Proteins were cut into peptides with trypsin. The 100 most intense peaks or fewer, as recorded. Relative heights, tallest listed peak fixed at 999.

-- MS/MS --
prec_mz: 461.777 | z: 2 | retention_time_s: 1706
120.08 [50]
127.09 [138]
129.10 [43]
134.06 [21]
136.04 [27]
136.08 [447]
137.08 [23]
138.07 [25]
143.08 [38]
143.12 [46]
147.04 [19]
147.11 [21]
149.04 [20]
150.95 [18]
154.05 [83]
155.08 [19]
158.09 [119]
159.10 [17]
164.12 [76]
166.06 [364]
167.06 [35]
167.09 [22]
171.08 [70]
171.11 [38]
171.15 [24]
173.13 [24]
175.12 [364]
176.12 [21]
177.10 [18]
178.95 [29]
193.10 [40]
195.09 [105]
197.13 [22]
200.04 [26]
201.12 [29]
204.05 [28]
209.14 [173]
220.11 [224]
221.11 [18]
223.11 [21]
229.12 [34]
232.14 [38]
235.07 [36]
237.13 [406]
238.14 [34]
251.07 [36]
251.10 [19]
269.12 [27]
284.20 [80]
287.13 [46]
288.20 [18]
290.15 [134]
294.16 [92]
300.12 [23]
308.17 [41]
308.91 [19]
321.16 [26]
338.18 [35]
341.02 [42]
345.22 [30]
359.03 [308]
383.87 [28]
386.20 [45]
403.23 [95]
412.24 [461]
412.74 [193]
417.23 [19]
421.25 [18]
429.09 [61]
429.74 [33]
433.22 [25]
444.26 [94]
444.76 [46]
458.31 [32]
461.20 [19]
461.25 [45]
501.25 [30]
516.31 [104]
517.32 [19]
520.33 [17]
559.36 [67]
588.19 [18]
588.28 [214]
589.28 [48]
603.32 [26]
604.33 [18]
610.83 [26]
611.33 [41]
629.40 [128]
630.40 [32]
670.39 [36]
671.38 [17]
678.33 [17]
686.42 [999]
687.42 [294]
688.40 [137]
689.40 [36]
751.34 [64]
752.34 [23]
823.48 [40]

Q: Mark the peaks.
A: 175.12 y(1) | 403.23 y(3) | 516.31 y(4) | 629.40 y(5) | 686.42 y(6) | 823.48 y(7) | 412.24 y(7)++ | 237.13 b(2) | 294.16 b(3) | 158.09 y(1)-NH3 | 287.13 y(2)-NH3 | 386.20 y(3)-NH3 | 209.14 a(2) | 143.12 internal-GL-CO | 167.09 internal-HG-CO | 171.11 internal-GL | 195.09 internal-HG | 201.12 internal-VE-CO | 229.12 internal-VE | 284.20 internal-GLI | 308.17 internal-HGL | 159.10 y(1)-NH3 isotope | 176.12 y(1) isotope | 238.14 b(2) isotope | 412.74 y(7)++ isotope | 517.32 y(4) isotope | 630.40 y(5) isotope | 687.42 y(6) isotope

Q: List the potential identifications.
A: VHGLIVER
Estimated probability: 0.99